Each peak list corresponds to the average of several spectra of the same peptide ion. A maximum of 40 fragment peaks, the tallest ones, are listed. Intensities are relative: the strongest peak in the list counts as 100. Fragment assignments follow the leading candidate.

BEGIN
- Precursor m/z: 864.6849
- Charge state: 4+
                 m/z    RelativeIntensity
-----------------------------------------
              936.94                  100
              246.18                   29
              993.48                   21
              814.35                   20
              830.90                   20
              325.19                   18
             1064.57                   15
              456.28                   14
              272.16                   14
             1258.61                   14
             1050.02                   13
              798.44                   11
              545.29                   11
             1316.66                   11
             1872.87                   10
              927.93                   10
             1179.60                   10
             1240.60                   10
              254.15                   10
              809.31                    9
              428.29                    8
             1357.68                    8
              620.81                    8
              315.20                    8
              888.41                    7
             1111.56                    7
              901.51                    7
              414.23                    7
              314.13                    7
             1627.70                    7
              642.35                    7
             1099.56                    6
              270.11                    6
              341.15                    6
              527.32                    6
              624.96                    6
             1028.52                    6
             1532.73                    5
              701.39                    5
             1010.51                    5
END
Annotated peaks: y2 246.18; y5 545.29; y6 701.39; y8 901.51; y9 1064.57; y10 1179.60; y11 1316.66; y13 1532.73; y15 2+ 830.90; y16 2+ 888.41; y17 1872.87; y17 2+ 936.94; y17 3+ 624.96; y18 2+ 993.48; y19 2+ 1050.02; y20 2+ 1099.56; b3 272.16; b5 456.28; b6 527.32; b7 642.35; b9 798.44; b11 1028.52; b13 1258.61; b14 1357.68; y17-H2O 2+ 927.93; b3-H2O 254.15; b4-H2O 325.19; b11-H2O 1010.51; b12-H2O 1111.56; b13-H2O 1240.60; a5 428.29; internal PDG 270.11; internal PDGA 341.15
First choice: IASAIADGVTETEVLLPDGASEHDYSLRPSDVK (almost certain, 99%)
Formula: C149H239N39O55
Calculated monoisotopic mass: 3454.7104 Da
Bonds covered: 20 of 32
From protein: High-affinity zinc uptake system protein ZnuA (znuA, P39172)
Species: Escherichia coli
Residues whose order the peaks leave open: I1-S3, A4-I5, G8-V9, T10-E11, T12-E13, G19-A20, S21-E22, S26-L27, P29-D31, V32-K33

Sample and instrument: Species of origin: Escherichia coli. Which fragmentation method? HCD.